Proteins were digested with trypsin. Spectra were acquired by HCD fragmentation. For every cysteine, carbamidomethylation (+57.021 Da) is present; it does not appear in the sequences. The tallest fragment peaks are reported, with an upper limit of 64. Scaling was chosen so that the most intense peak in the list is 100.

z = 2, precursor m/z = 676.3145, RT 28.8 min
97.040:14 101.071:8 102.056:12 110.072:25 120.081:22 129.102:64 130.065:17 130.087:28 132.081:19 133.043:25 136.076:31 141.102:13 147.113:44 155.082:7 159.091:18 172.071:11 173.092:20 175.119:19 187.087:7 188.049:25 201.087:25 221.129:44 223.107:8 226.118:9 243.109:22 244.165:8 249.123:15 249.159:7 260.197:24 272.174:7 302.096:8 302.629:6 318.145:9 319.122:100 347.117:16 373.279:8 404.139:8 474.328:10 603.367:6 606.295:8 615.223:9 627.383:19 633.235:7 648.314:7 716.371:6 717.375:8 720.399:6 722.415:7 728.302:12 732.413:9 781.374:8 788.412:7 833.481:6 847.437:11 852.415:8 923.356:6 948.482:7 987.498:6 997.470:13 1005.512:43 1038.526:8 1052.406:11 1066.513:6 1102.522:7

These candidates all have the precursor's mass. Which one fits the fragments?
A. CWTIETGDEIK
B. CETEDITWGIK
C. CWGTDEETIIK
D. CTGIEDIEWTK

CWGTDEETIIK (C). The number of matched b and y ions is 4 for A, 2 for B, 11 for C and 1 for D.

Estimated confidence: 99%
Annotated peaks: immonium E at 102.06, y1-18 at 129.10, y1-17 at 130.09, a1 at 133.04, y1 at 147.11, immonium W at 159.09, y2 at 260.20, a2 at 319.12, b2 at 347.12, y3 at 373.28, b3 at 404.14, y4 at 474.33, y5 at 603.37, y6 at 732.41, y7 at 847.44, y8 at 948.48, y9-18 at 987.50, y9 at 1005.51